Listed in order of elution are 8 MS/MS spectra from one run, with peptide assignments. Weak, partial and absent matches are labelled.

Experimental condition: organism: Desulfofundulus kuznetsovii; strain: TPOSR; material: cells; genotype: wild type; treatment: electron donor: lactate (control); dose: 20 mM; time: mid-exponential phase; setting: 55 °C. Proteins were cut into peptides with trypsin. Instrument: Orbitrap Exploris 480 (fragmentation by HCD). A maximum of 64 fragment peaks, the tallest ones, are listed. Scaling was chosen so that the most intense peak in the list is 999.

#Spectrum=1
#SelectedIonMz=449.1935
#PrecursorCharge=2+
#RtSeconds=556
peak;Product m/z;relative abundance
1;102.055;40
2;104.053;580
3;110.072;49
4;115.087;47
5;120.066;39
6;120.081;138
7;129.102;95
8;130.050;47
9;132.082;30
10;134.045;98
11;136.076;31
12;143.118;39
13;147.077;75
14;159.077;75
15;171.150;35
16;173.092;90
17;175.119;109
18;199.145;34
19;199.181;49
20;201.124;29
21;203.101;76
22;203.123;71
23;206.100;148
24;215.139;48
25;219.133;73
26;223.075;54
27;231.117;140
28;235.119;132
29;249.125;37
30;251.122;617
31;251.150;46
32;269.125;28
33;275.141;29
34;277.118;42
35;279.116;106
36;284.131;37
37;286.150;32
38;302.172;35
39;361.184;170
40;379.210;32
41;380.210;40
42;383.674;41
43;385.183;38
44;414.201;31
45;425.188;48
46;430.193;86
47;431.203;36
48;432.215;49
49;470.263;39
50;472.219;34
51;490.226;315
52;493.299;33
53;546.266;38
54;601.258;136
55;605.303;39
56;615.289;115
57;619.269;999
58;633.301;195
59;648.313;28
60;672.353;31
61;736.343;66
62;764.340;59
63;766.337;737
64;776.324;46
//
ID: MFEEGER
Est. probability: 0.80
Annotated peaks: immonium E (102.06), immonium M (104.05), immonium F (120.08), y1 (175.12), int FE-CO (249.13), a2 (251.12), int FE (277.12), b2 (279.12), y2-H2O (286.15), y3 (361.18), y6²⁺ (383.67), y4-H2O (472.22), y4 (490.23), y5-H2O (601.26), y5 (619.27), y6 (766.34)

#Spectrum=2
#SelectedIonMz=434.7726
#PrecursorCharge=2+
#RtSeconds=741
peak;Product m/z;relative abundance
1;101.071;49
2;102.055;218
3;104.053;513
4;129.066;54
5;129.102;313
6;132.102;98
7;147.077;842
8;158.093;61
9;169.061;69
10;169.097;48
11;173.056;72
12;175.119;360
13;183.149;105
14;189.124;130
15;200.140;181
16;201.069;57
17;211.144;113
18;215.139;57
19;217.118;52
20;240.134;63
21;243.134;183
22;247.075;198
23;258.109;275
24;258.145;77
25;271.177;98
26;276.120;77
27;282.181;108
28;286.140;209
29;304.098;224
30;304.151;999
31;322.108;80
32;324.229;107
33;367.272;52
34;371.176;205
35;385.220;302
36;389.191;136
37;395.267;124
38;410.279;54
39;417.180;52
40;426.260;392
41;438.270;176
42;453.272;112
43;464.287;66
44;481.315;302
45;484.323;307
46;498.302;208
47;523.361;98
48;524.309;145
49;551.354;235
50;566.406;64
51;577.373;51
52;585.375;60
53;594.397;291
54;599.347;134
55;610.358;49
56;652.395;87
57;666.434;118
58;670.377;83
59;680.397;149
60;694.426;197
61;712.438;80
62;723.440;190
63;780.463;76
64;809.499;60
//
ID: RLDLPVR
Est. probability: 0.80
Annotated peaks: y1-NH3 (158.09), y1 (175.12), b3 (385.22), parent-NH3²⁺ (426.26), y4 (484.32), b4 (498.30), y5 (599.35), a6 (666.43), b6 (694.43), y6 (712.44)

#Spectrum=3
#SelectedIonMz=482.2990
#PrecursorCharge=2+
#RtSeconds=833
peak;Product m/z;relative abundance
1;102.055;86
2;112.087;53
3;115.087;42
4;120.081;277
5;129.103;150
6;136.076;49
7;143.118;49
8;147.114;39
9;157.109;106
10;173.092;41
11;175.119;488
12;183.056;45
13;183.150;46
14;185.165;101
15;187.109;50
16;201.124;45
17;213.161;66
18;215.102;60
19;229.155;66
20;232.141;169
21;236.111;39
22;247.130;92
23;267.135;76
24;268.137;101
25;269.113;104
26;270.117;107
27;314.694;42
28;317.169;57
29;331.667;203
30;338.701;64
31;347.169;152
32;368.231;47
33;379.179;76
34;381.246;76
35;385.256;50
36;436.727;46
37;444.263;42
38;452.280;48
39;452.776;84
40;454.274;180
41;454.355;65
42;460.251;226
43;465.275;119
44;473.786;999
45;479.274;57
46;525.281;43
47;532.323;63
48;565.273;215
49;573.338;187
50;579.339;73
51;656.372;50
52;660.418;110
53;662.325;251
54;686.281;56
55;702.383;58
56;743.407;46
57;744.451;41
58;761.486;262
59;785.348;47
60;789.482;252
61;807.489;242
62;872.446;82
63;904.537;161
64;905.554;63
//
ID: RFKFPIR
Est. probability: 0.95
Annotated peaks: immonium R-NH3 (112.09), immonium F (120.08), y1-H2O (157.11), y1 (175.12), b5²⁺ (338.70), y3-NH3 (368.23), y3 (385.26), parent-NH3²⁺ (473.79), y4 (532.32), b4 (579.34), y5 (660.42), a6 (761.49), b6 (789.48), y6 (807.49)

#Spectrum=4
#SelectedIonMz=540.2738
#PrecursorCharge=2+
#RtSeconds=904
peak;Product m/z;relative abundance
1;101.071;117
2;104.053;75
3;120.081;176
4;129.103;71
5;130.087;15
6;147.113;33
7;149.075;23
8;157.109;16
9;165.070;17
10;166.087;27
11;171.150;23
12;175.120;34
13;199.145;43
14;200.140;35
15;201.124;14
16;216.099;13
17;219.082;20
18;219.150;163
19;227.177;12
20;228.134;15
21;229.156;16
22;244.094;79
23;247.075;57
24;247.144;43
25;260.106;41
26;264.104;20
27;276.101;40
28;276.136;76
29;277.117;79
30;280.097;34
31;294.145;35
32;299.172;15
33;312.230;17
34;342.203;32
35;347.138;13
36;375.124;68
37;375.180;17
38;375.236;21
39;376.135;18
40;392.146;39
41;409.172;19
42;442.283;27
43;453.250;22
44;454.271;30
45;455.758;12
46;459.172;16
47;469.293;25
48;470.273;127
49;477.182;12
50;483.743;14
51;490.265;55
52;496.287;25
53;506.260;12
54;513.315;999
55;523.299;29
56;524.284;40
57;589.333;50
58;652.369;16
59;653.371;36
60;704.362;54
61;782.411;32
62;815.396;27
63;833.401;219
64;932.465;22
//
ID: FVEDVDVTR
Est. probability: 0.98
Annotated peaks: immonium F (120.08), y1-H2O (157.11), y1 (175.12), a2 (219.15), b2 (247.14), y3 (375.24), int EDVD (459.17), y4 (490.27), y5 (589.33), y6 (704.36), y7-H2O (815.40), y7 (833.40), y8 (932.47)

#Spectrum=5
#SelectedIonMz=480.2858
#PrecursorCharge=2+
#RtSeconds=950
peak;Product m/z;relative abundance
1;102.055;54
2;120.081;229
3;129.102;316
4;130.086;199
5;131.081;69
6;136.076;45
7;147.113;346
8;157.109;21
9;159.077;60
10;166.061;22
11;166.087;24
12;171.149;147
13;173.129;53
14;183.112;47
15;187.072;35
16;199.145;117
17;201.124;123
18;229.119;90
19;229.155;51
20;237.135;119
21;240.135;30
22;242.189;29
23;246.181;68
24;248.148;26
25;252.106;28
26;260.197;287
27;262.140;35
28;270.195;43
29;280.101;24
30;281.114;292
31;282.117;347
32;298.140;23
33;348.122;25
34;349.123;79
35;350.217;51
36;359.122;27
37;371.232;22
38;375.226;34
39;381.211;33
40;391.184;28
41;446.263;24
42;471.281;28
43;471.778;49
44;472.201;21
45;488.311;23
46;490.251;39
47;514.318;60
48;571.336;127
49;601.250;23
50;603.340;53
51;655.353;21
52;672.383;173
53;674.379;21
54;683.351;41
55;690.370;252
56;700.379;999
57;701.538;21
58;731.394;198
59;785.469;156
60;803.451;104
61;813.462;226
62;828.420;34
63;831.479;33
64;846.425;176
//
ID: RISIDDLK
Est. probability: 0.90
Annotated peaks: y1-H2O (129.10), y1-NH3 (130.09), y1 (147.11), y2-H2O (242.19), y2 (260.20), b2 (270.20), y3 (375.23), parent-H2O²⁺ (471.28), parent-NH3²⁺ (471.78), y4 (490.25), y5 (603.34), b6-NH3 (683.35), y6 (690.37), b6 (700.38), y7 (803.45), b7 (813.46)

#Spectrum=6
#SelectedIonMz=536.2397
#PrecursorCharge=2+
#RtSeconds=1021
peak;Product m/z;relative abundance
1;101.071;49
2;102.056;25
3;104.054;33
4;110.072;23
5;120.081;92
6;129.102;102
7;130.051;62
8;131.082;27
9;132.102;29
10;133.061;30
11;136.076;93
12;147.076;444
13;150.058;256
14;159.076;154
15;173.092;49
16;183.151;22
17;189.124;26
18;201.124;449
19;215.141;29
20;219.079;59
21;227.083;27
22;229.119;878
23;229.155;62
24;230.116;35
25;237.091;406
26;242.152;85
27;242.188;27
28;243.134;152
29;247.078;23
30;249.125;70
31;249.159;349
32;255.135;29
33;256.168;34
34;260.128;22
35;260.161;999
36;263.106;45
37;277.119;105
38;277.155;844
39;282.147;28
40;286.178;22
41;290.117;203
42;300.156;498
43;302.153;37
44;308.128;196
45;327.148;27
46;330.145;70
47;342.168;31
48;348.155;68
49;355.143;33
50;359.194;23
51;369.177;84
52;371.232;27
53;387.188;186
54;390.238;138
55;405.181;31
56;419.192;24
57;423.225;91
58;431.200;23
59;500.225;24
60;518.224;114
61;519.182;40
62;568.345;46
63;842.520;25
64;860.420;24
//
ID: no confident match

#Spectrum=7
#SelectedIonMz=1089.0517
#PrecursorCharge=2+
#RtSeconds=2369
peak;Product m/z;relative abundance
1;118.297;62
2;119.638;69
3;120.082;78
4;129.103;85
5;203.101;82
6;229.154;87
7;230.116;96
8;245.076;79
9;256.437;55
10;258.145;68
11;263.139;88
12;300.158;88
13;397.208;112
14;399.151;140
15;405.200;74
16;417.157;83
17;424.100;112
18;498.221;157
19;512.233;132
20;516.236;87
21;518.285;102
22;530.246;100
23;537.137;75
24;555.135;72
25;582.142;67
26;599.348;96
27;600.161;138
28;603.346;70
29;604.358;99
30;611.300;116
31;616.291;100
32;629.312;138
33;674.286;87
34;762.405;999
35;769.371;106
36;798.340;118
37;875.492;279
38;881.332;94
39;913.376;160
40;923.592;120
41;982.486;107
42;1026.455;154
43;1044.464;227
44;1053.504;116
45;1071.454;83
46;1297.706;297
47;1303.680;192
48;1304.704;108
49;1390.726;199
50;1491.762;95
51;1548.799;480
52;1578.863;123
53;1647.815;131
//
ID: IADETVGTSGEEILPFLEEK
Est. probability: 0.99
Annotated peaks: immonium F (120.08), y1-H2O (129.10), int DE (245.08), y2-H2O (258.15), b3 (300.16), y3 (405.20), b5-H2O (512.23), y4 (518.29), b5 (530.25), b6-H2O (611.30), b6 (629.31), y6 (762.41), b8-H2O (769.37), y7 (875.49), y11 (1303.68), y12 (1390.73), y13 (1491.76), y14 (1548.80)

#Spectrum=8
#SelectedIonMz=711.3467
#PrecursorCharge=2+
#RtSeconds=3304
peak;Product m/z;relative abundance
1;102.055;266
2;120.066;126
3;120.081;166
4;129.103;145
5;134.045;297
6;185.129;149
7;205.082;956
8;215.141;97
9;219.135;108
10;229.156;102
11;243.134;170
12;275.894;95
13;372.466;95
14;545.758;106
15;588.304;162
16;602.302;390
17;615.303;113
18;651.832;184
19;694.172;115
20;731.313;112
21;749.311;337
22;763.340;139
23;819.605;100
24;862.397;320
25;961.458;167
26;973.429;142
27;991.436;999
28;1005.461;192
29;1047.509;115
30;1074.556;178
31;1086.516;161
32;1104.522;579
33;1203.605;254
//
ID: unidentified